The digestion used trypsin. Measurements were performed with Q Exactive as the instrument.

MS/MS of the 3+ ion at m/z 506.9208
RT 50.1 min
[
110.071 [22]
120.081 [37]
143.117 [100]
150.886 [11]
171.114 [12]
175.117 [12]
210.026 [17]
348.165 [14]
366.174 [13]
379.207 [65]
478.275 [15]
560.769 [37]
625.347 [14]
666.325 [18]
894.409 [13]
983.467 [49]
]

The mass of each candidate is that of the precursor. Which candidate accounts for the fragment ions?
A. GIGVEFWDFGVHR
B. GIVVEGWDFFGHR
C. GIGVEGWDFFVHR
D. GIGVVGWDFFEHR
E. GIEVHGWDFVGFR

Option E.

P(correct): 99%
Peak labels: 110.071 Imm-H, 120.081 Imm-F, 143.117 a2, 171.114 b2, 175.117 y1, 348.165 int. EVH-H2O, 366.174 int. EVH, 379.207 y3, 478.275 y4, 560.769 y9²⁺, 625.347 y5, 894.409 b8, 983.467 y8